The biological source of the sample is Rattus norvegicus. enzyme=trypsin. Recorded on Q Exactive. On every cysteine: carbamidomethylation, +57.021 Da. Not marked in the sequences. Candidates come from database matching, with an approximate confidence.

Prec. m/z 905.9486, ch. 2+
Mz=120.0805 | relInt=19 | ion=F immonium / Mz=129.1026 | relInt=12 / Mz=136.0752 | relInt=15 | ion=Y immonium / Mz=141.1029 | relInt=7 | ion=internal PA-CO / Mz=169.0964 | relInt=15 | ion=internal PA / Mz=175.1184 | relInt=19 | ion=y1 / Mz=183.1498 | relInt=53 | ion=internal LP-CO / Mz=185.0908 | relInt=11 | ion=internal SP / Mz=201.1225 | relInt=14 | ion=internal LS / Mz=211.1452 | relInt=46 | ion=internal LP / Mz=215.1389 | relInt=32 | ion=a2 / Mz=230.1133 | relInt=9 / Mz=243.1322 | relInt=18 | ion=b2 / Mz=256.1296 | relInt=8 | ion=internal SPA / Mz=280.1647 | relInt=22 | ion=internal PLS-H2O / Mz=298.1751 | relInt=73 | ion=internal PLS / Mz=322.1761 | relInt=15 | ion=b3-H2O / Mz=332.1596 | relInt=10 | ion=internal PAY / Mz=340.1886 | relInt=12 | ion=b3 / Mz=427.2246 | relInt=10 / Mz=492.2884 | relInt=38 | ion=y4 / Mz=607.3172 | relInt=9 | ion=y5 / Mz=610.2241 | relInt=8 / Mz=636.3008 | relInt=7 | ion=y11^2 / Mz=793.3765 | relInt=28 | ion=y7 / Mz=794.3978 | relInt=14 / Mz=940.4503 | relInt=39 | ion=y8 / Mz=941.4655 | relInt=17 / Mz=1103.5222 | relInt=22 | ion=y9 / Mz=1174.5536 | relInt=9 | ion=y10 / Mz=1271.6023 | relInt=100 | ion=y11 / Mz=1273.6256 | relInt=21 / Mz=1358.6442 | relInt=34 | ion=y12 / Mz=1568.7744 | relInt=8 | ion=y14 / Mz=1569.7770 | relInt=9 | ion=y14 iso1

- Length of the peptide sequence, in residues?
  A total of 16 residues.

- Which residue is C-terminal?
  It is arginine (R).

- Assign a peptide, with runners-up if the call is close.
  ELPLSPAYFGEDGIFR, confident

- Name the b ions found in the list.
  b2 and b3.

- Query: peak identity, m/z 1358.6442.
  m/z 1358.6442, ion y12, the last 12 residues (SPAYFGEDGIFR), charge 1+.